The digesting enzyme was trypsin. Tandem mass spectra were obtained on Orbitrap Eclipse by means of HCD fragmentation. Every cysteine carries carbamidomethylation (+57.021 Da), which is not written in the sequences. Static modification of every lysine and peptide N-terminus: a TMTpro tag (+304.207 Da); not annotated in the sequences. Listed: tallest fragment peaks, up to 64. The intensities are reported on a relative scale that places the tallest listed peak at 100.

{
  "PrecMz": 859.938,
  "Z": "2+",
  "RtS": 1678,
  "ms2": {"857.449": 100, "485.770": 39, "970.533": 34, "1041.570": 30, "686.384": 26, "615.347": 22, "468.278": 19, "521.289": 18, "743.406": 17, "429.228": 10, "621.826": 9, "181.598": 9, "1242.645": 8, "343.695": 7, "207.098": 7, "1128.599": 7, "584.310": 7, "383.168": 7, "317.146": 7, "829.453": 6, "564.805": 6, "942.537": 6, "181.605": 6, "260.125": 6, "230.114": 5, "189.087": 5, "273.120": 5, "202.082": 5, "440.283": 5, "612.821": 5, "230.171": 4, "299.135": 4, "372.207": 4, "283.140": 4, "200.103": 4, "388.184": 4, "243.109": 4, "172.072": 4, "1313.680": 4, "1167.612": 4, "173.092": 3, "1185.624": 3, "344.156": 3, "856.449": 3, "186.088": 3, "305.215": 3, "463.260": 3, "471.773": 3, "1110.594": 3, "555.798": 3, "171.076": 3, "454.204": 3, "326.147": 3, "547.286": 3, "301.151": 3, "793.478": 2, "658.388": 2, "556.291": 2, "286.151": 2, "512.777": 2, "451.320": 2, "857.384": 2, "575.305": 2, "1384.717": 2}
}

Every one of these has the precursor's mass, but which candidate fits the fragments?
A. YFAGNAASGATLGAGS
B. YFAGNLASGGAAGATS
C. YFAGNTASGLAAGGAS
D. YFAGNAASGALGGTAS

The answer is B. Tally of matched b and y ions: 5 for A, 13 for B, 5 for C and 6 for D.

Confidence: high, 99%
Interpreted peaks:
ion	m/z
internal GN	172.072
internal AT	173.092
internal GGA	186.088
y2-H2O	189.087
internal GAA	200.103
internal SGG	202.082
y2	207.098
internal GAT	230.114
internal AGN	243.109
y3-H2O	260.125
internal ASGG	273.120
internal AGAT	301.151
whole tag	305.215
y4-H2O	317.146
y5-H2O	388.184
a1	440.283
b1	468.278
b2	615.347
a3	658.388
b3	686.384
b4	743.406
a5	829.453
b5	857.449
a6	942.537
b6	970.533
b7	1041.570
b8-H2O	1110.594
b8	1128.599
b9-H2O	1167.612
b9	1185.624
b10	1242.645
b11	1313.680
b12	1384.717